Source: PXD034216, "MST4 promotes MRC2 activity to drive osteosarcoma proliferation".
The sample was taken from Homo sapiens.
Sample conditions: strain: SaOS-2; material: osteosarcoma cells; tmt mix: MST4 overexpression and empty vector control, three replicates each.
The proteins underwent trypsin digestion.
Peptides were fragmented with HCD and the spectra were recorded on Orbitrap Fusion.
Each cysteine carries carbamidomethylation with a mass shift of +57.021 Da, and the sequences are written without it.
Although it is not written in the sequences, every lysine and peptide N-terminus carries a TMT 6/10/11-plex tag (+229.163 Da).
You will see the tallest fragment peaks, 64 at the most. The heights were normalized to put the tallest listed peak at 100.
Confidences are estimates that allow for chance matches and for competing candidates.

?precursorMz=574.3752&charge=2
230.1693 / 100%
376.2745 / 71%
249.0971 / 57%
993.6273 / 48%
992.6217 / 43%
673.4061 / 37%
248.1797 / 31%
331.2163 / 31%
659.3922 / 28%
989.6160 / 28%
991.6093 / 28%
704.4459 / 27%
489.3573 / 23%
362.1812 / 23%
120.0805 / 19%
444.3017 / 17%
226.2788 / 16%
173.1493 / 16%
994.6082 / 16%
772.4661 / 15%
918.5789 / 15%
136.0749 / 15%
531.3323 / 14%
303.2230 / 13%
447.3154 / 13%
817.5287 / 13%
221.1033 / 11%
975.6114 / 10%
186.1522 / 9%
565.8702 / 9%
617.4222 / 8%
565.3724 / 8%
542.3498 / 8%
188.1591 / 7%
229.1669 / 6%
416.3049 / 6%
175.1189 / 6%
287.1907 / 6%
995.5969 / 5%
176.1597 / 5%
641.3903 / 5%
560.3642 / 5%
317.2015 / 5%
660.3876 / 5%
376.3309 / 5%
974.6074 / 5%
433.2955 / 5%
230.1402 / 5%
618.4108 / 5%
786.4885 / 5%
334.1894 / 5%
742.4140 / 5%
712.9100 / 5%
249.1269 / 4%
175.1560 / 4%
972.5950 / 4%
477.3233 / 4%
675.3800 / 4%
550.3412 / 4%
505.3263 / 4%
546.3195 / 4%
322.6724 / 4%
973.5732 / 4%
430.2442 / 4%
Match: TLSAGLK 90%
Mods: only the fixed ones
Precursor mass error: -1.7 ppm
Precursor neutral mass: 1146.736 Da
Order not fixed by the main ion series: A4-G5
Annotated peaks:
y1	376.2745
y2	489.3573
y4	617.4222
y5	704.4459
y6	817.5287
b1	331.2163
b2	444.3017
b3	531.3323
b5	659.3922
b6	772.4661
b5-H2O	641.3903
a1	303.2230
a2	416.3049
precursor-H2O^2	565.3724
precursor-NH3^2	565.8702
intact tag	230.1693